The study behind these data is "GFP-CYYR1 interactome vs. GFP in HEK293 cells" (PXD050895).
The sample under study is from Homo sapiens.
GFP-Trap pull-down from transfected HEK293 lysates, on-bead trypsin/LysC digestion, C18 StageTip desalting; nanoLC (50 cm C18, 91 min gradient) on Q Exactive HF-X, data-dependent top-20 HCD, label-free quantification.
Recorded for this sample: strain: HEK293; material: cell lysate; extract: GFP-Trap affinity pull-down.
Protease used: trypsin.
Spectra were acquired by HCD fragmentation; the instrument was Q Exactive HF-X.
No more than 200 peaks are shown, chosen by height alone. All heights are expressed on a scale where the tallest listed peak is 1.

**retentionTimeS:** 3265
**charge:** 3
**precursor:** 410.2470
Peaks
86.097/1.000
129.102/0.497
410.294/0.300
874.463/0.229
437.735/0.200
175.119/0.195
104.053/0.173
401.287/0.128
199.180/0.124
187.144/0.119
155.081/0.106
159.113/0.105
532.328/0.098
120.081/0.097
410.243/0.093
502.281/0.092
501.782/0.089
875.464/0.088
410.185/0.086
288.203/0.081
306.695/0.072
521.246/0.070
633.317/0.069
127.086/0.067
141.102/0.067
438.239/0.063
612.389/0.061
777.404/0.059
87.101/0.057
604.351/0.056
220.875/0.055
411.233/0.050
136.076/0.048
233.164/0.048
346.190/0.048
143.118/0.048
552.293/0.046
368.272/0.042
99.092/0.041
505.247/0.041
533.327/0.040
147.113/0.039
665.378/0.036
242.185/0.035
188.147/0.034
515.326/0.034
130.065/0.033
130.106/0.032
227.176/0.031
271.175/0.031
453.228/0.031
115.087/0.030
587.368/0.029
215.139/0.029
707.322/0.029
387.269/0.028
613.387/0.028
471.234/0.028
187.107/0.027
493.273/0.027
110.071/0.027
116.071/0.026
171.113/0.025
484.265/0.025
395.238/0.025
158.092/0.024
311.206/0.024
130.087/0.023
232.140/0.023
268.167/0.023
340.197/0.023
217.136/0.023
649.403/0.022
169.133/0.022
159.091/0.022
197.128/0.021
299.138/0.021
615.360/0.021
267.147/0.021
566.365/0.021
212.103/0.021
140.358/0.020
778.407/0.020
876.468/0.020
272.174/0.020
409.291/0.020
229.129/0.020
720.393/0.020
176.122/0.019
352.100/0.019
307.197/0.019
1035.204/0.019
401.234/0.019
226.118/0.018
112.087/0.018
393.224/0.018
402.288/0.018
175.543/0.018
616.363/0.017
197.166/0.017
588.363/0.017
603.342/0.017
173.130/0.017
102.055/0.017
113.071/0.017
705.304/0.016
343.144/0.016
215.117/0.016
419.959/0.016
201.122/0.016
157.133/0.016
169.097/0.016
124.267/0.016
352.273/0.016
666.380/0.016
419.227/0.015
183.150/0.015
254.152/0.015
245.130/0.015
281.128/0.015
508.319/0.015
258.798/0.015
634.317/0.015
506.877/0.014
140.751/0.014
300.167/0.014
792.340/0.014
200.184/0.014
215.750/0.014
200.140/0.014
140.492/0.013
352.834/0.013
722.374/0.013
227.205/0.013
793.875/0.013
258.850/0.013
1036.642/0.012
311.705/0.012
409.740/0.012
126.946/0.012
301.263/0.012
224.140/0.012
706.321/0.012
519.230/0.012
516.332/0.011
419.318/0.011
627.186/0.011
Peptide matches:
* LLKPGGMMLLR - 99%
PTMs: none
Chemical formula: C55H101N15O12S2
Share of listed intensity explained: 46%
Bond coverage: 9 of 10
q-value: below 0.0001
Source protein: tRNA N(3)-cytidine methyltransferase METTL2A (METTL2A, Q96IZ6)
Observed mass: 1227.719 Da
Residues the ladder does not order: none
Marked peaks:
| m/z | ion |
|---|---|
| 175.12 | y1 |
| 288.20 | y2 |
| 401.29 | y3 |
| 532.33 | y4 |
| 720.39 | y6 |
| 777.40 | y7 |
| 874.46 | y8 |
| 437.74 | y8^2 |
| 501.78 | y9^2 |
| 227.18 | b2 |
| 566.37 | b6 |
| 158.09 | y1-17 |
| 271.18 | y2-17 |
| 493.27 | y9-17^2 |
| 169.13 | b3-18^2 |
| 340.20 | b7-18^2 |
| 199.18 | a2 |
| 127.09 | internal PG-28 |
| 155.08 | internal PG |
| 212.10 | internal PGG |
| 217.14 | internal ML-28 |
| 242.19 | internal LK |
| 245.13 | internal ML |
| 343.14 | internal PGGM |
| 86.10 | imm. L/I |
| 104.05 | imm. M |
| 112.09 | imm. R-17 |
| 87.10 | imm. L/I M+1 |
| 176.12 | y1 M+1 |
| 200.18 | a2 M+1 |
| 402.29 | y3 M+1 |
| 438.24 | y8^2 M+1 |
| 502.28 | y9^2 M+1 |
| 533.33 | y4 M+1 |
| 778.41 | y7 M+1 |
| 875.46 | y8 M+1 |
| 876.47 | y8 M+2 |